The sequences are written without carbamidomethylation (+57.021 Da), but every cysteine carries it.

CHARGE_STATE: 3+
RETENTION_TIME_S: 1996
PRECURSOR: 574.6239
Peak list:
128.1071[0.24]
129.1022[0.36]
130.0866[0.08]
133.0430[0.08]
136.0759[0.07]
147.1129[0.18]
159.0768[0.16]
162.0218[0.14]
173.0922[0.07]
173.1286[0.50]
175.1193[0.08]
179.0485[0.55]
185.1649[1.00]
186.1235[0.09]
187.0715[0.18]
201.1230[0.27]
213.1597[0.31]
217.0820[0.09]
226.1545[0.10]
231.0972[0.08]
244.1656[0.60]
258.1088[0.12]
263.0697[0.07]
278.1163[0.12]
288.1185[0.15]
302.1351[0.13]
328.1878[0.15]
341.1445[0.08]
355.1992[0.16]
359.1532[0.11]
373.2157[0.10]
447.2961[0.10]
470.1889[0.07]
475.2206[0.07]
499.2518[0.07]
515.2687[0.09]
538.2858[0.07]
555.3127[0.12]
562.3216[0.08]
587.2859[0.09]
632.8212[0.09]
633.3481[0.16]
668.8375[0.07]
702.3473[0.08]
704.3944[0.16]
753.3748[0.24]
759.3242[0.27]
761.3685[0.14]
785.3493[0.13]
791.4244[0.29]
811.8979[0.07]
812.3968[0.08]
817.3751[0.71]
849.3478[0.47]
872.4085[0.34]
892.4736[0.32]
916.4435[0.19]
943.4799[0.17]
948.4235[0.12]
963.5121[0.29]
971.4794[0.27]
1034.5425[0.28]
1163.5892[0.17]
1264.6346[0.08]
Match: VTDAATEAATSAADTAKK
Conf.: confident
Chemical formula: C70H120N20O30
Calculated mass: 1720.8479 Da
Bond coverage: 13 of 17
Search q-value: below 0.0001
Species: Ectocarpus siliculosus
Precursor neutral mass: 1720.850 Da
Stretches of unproven order: D3-A5, T15-K17
Fragment assignments:
m/z 129.10: y1-H2O
m/z 130.09: y1-NH3
m/z 147.11: y1
m/z 173.13: a2
m/z 201.12: b2
m/z 258.11: internal-DAA
m/z 288.12: internal-TDA
m/z 302.14: internal-ATE
m/z 359.15: internal-TDAA
m/z 447.30: y4
m/z 562.32: y5
m/z 632.82: y13++
m/z 633.35: y6
m/z 704.39: y7
m/z 761.37: y16++
m/z 791.42: y8
m/z 811.90: y17++
m/z 812.40: y17++ M+1
m/z 892.47: y9
m/z 963.51: y10
m/z 1034.54: y11
m/z 1163.59: y12
m/z 1264.63: y13

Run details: Taxon: Ectocarpus siliculosus. Recorded for this sample: strain: Ec32; material: histones from isolated nuclei; extract: acid-extracted histones, SDS-PAGE gel band, protease digest. Digestion enzyme: trypsin. MS/MS on Q Exactive HF-X, fragmentation by HCD.